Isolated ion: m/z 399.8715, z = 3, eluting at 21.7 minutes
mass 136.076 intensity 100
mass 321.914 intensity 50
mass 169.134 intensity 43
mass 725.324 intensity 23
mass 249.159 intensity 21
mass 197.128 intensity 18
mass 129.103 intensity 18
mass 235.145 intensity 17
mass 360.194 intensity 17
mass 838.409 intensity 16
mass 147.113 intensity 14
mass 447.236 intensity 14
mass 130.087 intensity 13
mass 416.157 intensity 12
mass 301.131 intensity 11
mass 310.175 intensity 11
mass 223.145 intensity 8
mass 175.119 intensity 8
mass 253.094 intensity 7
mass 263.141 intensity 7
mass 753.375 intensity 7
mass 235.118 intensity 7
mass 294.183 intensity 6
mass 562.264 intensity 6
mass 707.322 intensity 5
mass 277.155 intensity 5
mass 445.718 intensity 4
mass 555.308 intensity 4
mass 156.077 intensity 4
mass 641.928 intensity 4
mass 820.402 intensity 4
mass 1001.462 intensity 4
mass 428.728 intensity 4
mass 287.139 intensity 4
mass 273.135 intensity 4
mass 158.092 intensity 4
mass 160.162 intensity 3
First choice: PVYIYDHYK
Probability correct: 99%
Modified residues: none
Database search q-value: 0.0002
Stretches of unproven order: P1-V2
Ions assigned:
mass 136.076 intensity 100 id Imm-Y
mass 321.914 intensity 50 id ?
mass 169.134 intensity 43 id a_2
mass 725.324 intensity 23 id y_5
mass 249.159 intensity 21 id int(YI-28)
mass 197.128 intensity 18 id b_2
mass 129.103 intensity 18 id y_1-18
mass 235.145 intensity 17 id int(VY-28)
mass 360.194 intensity 17 id b_3
mass 838.409 intensity 16 id y_6
mass 147.113 intensity 14 id y_1
mass 447.236 intensity 14 id y_3
mass 130.087 intensity 13 id y_1-17
mass 416.157 intensity 12 id int(YDH)
mass 301.131 intensity 11 id int(HY)
mass 310.175 intensity 11 id y_2
mass 223.145 intensity 8 id ?
mass 175.119 intensity 8 id ?
mass 253.094 intensity 7 id int(DH)
mass 263.141 intensity 7 id int(VY)
mass 753.375 intensity 7 id ?
mass 235.118 intensity 7 id ?
mass 294.183 intensity 6 id ?
mass 562.264 intensity 6 id y_4
mass 707.322 intensity 5 id y_5-18
mass 277.155 intensity 5 id int(YI)
mass 445.718 intensity 4 id ?
mass 555.308 intensity 4 id ?
mass 156.077 intensity 4 id ?
mass 641.928 intensity 4 id ?
mass 820.402 intensity 4 id y_6-18
mass 1001.462 intensity 4 id y_7
mass 428.728 intensity 4 id ?
mass 287.139 intensity 4 id ?
mass 273.135 intensity 4 id int(HY-28)
mass 158.092 intensity 4 id ?
mass 160.162 intensity 3 id ?

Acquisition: Experimental condition: organism: Plasmodium falciparum; strain: NF54; extract: streptavidin pull-down of biotinylated proteins; method: nanoLC-MS/MS Orbitrap Exploris 480 DDA positive mode. The digestion used trypsin. Fragmented using HCD.